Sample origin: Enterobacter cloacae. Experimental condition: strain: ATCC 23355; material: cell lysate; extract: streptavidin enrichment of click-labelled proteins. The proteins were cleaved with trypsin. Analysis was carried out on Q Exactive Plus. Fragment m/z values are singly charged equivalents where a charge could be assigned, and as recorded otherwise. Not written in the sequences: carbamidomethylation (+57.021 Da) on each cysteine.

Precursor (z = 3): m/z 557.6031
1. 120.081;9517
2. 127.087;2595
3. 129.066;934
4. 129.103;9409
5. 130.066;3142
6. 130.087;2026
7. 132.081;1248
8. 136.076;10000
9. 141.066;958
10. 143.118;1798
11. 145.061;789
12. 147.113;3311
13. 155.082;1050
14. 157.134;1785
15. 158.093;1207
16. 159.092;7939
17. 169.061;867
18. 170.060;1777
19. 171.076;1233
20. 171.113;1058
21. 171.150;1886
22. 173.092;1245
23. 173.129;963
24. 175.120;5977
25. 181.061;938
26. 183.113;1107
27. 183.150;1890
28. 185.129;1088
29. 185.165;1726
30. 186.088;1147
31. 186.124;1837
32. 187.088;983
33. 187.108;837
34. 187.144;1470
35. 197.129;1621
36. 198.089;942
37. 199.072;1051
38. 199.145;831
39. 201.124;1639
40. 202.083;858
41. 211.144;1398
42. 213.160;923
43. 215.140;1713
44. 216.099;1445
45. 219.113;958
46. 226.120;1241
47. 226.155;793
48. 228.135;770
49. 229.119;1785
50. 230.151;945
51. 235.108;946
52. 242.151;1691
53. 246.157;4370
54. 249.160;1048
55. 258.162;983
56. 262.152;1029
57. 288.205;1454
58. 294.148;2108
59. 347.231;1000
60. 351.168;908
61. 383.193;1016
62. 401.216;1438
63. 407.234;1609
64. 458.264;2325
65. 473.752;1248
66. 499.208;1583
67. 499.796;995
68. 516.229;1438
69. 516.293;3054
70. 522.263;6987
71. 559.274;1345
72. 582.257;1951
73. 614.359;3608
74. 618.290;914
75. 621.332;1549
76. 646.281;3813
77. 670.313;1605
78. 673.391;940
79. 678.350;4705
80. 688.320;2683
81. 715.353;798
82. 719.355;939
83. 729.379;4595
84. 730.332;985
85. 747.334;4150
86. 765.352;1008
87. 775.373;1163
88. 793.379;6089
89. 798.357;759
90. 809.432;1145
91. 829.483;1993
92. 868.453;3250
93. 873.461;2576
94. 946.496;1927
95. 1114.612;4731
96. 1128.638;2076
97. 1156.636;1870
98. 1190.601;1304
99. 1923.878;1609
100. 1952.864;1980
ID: ESGKDFTLDGVDLM(ox)K (99%)
PTMs: oxidation on M14
Bonds covered: 8 of 14
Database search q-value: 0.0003
Measured neutral mass: 1669.787 Da
Order not shown by the fragments: E1-T7
Peak assignments: 120.081 = imm. F; 129.103 = y1-H2O; 130.087 = y1-NH3; 147.113 = y1; 199.072 = b2-H2O; 230.151 = y2-CH4SO; 294.148 = y2; 407.234 = y3; 458.264 = y4-CH4SO; 522.263 = y4; 621.332 = y5; 646.281 = b6-H2O; 678.350 = y6; 719.355 = y13-NH3^2; 729.379 = y7-CH4SO; 747.334 = b7-H2O; 765.352 = b7; 775.373 = y7-H2O; 793.379 = y7